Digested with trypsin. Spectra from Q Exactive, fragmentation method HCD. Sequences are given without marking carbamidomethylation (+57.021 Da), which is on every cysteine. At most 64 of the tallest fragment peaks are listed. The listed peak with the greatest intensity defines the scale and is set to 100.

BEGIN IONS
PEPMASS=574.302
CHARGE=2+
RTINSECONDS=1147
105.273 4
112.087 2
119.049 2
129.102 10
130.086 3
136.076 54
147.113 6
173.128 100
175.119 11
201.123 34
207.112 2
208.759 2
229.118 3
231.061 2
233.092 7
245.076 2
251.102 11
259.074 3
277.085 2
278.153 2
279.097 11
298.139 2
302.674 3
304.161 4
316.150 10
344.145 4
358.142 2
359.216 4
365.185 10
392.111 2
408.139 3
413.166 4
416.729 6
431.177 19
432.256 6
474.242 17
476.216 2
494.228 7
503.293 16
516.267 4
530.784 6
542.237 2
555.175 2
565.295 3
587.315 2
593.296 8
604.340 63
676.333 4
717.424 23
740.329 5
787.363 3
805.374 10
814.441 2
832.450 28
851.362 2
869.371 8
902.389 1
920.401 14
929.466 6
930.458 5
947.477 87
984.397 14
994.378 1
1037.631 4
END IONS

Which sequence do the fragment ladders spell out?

The precursor is at m/z 574.302, its charge is 2+, and its neutral mass is 1146.589 Da.

y ions: C-terminus first, starting mass water plus a proton (19.018):
y1 175.119: +156.101 = R
y2 304.161: +129.042 = E
y3 432.256: +128.095 = K
y4 503.293: +71.037 = A
y5 604.340: +101.047 = T
y6 717.424: +113.084 = L/I
y7 832.450: +115.026 = D
y8 947.477: +115.027 = tentatively D
Last y ion to whole peptide (MH+): 200.12 = possibly L/I + S, or T + V (order not shown)

Take a proton (1.007) as the start and read the b series from the N-terminus:
b2 201.123: +200.116 = possibly L/I + S, or T + V (order not shown)
b3 316.150: +115.027 = tentatively D
b4 431.177: +115.027 = D

From these steps alone: [gap 200.116][gap 115.027]DLTAKER. Read L as L or I.

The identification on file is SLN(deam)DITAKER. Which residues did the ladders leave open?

Gap 200.116 -> SL (200.116)
Gap 115.027 -> N(deam) (115.027)
Total: 1146.588 Da calculated, 1146.589 Da from the precursor.

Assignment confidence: 99%
Fragment matches:
ion	m/z
y1	175.119
y2	304.161
y3	432.256
y4	503.293
y5	604.340
y5²⁺	302.674
y6	717.424
y6²⁺	359.216
y7	832.450
y7²⁺	416.729
y8	947.477
y8²⁺	474.242
y9²⁺	530.784
b2	201.123
b3	316.150
b4	431.177
y5-NH3	587.315
y7-H2O	814.441
y8-H2O	929.466
y8-NH3	930.458
b3-H2O	298.139
b4-H2O	413.166
a2	173.128
precursor-H2O²⁺	565.295
internal LN(deam)	229.118
internal N(deam)D	231.061
internal LN(deam)D	344.145
R-NH3 immonium	112.087